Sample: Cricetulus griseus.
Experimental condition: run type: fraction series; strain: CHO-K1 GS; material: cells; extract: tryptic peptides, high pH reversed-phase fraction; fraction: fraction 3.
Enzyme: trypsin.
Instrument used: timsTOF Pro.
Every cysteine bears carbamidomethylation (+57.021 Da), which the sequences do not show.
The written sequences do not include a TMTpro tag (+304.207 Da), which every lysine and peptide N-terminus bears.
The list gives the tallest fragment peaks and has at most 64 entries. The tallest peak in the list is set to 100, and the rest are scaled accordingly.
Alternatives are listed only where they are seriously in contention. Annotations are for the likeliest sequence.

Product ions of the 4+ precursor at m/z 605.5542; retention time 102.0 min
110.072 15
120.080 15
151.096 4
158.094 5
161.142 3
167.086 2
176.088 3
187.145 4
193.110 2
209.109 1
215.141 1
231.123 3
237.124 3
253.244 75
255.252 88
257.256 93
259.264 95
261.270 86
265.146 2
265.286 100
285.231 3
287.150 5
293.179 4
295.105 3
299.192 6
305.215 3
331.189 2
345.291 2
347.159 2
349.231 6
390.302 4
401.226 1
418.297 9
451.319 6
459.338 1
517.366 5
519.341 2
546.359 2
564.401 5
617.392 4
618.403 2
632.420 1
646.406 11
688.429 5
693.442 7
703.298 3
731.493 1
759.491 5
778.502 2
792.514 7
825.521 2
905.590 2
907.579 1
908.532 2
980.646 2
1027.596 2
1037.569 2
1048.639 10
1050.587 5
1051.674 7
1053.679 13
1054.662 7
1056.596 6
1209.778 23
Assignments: 703.298 (y5) | 546.359 (b3 +AVA) | 617.392 (b4 +A) | 688.429 (b5 +A) | 158.094 (y1-17) | 908.532 (b7-18) | 110.072 (imm. H) | 120.080 (imm. F) | 305.215 (tag ion)
Top hit: AVAAAHTFFVGNPEHMEMR
Assignment confidence: low, 60%
Close rivals: something else - low, 40%